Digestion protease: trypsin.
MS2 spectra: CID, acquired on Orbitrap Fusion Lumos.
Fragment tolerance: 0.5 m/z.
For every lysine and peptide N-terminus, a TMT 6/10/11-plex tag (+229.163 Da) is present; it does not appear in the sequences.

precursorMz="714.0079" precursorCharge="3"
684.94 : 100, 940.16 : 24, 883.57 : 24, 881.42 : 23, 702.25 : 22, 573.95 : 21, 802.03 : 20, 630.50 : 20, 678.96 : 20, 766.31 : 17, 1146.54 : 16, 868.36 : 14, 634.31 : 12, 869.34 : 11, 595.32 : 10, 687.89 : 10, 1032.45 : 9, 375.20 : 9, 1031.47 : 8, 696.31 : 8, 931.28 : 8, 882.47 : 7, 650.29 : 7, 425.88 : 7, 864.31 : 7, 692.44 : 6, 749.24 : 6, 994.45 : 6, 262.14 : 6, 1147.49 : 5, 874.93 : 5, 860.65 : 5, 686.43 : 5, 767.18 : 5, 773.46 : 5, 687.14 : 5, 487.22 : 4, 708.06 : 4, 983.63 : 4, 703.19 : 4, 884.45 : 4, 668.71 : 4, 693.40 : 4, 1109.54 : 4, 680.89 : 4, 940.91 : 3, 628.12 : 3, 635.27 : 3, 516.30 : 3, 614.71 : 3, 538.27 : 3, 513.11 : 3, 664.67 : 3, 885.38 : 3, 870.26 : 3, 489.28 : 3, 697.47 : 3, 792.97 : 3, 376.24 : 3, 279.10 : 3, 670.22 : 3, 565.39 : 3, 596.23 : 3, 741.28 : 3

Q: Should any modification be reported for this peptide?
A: Yes, it is modified: oxidation on M5.

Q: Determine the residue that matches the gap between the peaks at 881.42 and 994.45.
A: Taking the difference yields 113.03, in agreement with leucine or isoleucine (L/I), residue mass 113.08.

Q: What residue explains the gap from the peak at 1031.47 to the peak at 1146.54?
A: It works out to 115.07, which fits aspartate (D) (residue mass 115.03).

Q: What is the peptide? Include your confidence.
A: WAFSM[Oxidation]YDLDGNGYISR
Estimated confidence: 0.99

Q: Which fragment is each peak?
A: 262.14 (y2), 375.20 (y3), 538.27 (y4), 595.32 (y5), 766.31 (y7), 881.42 (y8), 994.45 (y9), 1109.54 (y10), 487.22 (b2), 634.31 (b3), 868.36 (b5), 1031.47 (b6), 1146.54 (b7), 573.95 (b7^2), 630.50 (b8^2), 687.89 (b9^2), 773.46 (b11^2), 802.03 (b12^2), 883.57 (b13^2), 940.16 (b14^2), 678.96 (b9-H2O^2), 376.24 (y3 iso1), 596.23 (y5 iso1), 635.27 (b3 iso1), 767.18 (y7 iso1), 882.47 (y8 iso1), 1147.49 (b7 iso1)

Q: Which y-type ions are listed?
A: y2, y3, y4, y5, y7, y8, y9 and y10.